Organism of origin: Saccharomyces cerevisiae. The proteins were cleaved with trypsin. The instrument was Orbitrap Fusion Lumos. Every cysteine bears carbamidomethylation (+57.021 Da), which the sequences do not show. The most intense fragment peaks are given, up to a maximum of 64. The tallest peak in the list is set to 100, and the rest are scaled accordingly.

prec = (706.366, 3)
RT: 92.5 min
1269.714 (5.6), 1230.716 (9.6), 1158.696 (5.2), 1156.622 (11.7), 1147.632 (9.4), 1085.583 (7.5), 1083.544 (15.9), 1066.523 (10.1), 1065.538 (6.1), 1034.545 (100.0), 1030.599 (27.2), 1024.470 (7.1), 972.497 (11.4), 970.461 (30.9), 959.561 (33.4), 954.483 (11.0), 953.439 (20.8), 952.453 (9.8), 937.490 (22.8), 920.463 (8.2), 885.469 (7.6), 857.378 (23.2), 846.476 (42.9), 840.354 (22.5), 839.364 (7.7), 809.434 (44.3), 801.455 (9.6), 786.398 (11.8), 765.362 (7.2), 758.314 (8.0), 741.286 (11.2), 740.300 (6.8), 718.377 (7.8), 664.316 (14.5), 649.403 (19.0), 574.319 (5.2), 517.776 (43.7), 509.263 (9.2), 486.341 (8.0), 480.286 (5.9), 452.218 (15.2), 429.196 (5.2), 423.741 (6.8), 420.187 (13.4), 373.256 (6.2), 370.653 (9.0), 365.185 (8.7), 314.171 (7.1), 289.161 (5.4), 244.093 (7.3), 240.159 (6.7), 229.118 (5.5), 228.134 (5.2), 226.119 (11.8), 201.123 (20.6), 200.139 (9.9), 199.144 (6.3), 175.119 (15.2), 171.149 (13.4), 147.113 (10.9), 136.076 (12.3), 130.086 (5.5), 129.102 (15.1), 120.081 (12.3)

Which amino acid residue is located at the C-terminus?
Arginine, written R.

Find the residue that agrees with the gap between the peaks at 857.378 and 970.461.
For a gap of 113.083, the match is leucine or isoleucine (L/I), with residue mass 113.084.

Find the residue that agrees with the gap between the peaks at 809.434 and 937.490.
gap=128.056; residue=glutamine (Q); residue mass=128.059

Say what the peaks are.
175.119: y1 +R
373.256: y3 +VV
486.341: y4 +I
649.403: y5 +Y
809.434: y6 +C
937.490: y7 +Q
1034.545: y8 +P
517.776: y8^2
1147.632: y9 +L
574.319: y9^2
758.314: b6
857.378: b7 +V
429.196: b7^2
970.461: b8 +I
1083.544: b9 +L
920.463: y7-NH3
509.263: y8-NH3^2
740.300: b6-H2O
741.286: b6-NH3
370.653: b6-H2O^2
839.364: b7-H2O
840.354: b7-NH3
420.187: b7-H2O^2
952.453: b8-H2O
953.439: b8-NH3
1065.538: b9-H2O
1066.523: b9-NH3
171.149: internal-VV-CO
199.144: internal-VV
226.119: internal-PQ
120.081: immonium F
136.076: immonium Y

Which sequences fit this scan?
#1 QFETHDVILPQCYIVVR - 0.99

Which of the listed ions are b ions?
b6, b7, b8 and b9.

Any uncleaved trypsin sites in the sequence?
No, none.

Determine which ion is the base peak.
The identity of the m/z 1034.545 peak is y8: the last 8 residues (PQCYIVVR), charge 1+.